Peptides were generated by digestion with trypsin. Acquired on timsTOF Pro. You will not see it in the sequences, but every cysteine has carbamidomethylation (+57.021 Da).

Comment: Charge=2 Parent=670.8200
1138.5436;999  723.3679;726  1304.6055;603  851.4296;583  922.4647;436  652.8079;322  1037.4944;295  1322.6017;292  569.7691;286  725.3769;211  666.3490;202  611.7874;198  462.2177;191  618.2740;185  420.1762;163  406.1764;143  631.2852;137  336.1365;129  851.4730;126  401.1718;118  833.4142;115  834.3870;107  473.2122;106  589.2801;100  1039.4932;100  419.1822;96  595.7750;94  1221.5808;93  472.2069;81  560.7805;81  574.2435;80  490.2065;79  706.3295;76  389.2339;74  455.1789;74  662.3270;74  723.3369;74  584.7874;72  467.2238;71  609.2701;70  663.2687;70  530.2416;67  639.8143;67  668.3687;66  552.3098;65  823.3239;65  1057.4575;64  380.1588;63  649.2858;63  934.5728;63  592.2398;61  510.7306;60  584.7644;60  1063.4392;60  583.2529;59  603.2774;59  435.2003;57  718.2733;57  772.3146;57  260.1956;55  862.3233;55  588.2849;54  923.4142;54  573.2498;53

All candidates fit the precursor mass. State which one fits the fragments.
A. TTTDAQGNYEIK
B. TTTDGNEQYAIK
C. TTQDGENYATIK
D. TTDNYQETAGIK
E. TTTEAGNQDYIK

Answer: A

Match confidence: firm, 99%
Labelled peaks: y(2) at 260.1956; y(3) at 389.2339; y(4) at 552.3098; y(5) at 666.3490; y(6) at 723.3679; y(7) at 851.4296; y(8) at 922.4647; y(9) at 1037.4944; y(10) at 1138.5436; y(10)(2+) at 569.7691; b(4) at 419.1822; b(5) at 490.2065; b(6) at 618.2740; y(6)-NH3 at 706.3295; y(7)-H2O at 833.4142; y(7)-NH3 at 834.3870; y(9)-NH3(2+) at 510.7306; y(11)-H2O at 1221.5808; y(11)-NH3(2+) at 611.7874; b(4)-H2O at 401.1718; b(5)-H2O at 472.2069; b(8)-NH3 at 772.3146; b(10)-H2O at 1063.4392; a(5) at 462.2177